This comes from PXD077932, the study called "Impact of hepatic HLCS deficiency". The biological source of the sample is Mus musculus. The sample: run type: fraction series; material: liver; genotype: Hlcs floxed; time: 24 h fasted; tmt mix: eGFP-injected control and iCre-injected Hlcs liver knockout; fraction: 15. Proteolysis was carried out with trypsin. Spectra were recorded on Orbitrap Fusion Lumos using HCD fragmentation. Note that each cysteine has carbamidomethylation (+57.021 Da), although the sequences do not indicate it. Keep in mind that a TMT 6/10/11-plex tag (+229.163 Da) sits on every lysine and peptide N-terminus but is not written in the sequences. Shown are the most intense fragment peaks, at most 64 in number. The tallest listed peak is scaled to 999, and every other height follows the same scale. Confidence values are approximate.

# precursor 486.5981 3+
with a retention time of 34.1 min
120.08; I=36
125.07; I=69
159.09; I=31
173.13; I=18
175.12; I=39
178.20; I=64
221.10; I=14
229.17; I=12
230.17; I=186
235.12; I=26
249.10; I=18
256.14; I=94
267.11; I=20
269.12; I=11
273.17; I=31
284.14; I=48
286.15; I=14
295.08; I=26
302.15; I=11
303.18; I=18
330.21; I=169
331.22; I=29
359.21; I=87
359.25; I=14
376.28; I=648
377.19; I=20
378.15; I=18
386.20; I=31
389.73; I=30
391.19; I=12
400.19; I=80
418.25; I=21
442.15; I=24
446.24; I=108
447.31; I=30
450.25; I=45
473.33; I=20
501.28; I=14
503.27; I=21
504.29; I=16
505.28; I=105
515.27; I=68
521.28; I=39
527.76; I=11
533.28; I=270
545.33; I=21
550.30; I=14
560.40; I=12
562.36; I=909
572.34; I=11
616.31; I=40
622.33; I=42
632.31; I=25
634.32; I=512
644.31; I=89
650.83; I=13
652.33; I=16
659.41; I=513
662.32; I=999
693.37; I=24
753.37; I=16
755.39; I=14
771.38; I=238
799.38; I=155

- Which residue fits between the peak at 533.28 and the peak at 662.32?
  The gap equals 129.04 and corresponds to glutamate (E), which has a residue mass of 129.04.

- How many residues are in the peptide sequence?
  8 residues in total.

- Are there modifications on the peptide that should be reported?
  None.

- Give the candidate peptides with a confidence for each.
  1. ESSEHPWK (very strong)

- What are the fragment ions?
  376.28 = y1 +K; 562.36 = y2 +W; 659.41 = y3 +P; 330.21 = y3++; 359.21 = b1 +E; 446.24 = b2 +S; 533.28 = b3 +S; 662.32 = b4 +E; 799.38 = b5 +H; 400.19 = b5++; 359.25 = y1-NH3; 545.33 = y2-NH3; 273.17 = y2-NH3++; 515.27 = b3-H2O; 644.31 = b4-H2O; 391.19 = b5-H2O++; 331.22 = a1; 418.25 = a2; 505.28 = a3; 634.32 = a4; 771.38 = a5; 235.12 = internal-HP; 249.10 = internal-EH-H2O; 256.14 = internal-PW-CO; 267.11 = internal-EH; 284.14 = internal-PW; 159.09 = W immonium; 230.17 = whole tag

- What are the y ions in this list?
  y1, y2 and y3.

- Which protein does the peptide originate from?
  C-type lectin domain family 2 member D (Clec2d, Q91V08), residues 143 to 150 (shared; other genes: 2).